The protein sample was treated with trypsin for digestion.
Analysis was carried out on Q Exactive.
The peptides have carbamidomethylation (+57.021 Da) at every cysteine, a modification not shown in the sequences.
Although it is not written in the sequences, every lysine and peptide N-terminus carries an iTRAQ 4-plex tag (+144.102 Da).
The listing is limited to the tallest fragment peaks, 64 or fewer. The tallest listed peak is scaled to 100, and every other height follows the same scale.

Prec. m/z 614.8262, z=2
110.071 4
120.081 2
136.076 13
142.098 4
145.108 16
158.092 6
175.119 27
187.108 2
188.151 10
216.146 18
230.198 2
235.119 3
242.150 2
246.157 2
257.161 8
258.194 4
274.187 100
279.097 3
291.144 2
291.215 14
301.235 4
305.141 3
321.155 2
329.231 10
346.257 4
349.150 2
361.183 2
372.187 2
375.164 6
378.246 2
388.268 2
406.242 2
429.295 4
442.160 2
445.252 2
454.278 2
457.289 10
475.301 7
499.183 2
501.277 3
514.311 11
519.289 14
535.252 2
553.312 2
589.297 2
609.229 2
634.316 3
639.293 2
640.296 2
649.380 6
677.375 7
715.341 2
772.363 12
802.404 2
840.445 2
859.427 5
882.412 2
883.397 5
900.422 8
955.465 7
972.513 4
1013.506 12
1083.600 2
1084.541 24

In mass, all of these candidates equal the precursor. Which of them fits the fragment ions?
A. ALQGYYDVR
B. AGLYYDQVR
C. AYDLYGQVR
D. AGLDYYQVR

Answer: A

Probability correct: 99%
Annotation: 175.119 (y1); 274.187 (y2); 715.341 (y5); 772.363 (y6); 900.422 (y7); 1013.506 (y8); 216.146 (b1); 329.231 (b2); 457.289 (b3); 514.311 (b4); 677.375 (b5); 840.445 (b6); 955.465 (b7); 158.092 (y1-NH3); 257.161 (y2-NH3); 372.187 (y3-NH3); 535.252 (y4-NH3); 882.412 (y7-H2O); 883.397 (y7-NH3); 188.151 (a1); 301.235 (a2); 429.295 (a3); 649.380 (a5); 242.150 (int. LQ); 279.097 (int. YD); 349.150 (int. QGY); 442.160 (int. YYD); 499.183 (int. GYYD); 136.076 (Imm-Y); 145.108 (tag ion)